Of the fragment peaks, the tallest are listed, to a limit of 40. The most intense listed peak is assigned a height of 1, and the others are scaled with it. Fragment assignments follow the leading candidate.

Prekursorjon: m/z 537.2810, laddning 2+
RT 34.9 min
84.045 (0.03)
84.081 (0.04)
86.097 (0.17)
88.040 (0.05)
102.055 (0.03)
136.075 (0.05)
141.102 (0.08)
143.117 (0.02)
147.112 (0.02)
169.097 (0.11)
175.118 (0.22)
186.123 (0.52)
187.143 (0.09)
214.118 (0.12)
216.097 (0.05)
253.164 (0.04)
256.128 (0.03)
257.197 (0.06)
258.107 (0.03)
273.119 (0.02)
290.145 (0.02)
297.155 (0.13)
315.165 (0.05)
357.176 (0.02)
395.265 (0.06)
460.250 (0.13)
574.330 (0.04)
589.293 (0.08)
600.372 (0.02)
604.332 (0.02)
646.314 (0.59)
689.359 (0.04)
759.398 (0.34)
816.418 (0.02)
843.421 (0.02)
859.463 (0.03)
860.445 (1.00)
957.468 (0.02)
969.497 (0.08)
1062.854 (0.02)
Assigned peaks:
y1 +R: 175.12
y2 +D: 290.15
y4 +AV: 460.25
y5 +E: 589.29
y6 +G: 646.31
y7 +I: 759.40
y8 +T: 860.45
b2 +NV: 214.12
b3 +T: 315.17
y2-NH3: 273.12
y8-NH3: 843.42
b3-H2O: 297.16
a2: 186.12
internal-GEA: 258.11
internal-GEAV: 357.18
imm. E-H2O: 84.05
imm. L/I: 86.10
imm. D: 88.04
imm. E: 102.06
Possible identities:
  NVTIGEAVDR (99%)
Modifications: none
Formula: C44H76N14O17
Calculated mass: 1072.5513 Da
Error: -3.6 ppm
Intensity explained: 79%
Backbone bonds with an ion: 7 of 9
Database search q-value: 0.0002
Residues the ladder does not order: N1-V2, A7-V8

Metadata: The sample analysed here came from Schistosoma mansoni. Sample details: material: esophageal fragment of adult worm; time: adult, 45 days after mouse infection. Proteins were cut into peptides with trypsin. Instrument for these spectra: Q Exactive HF.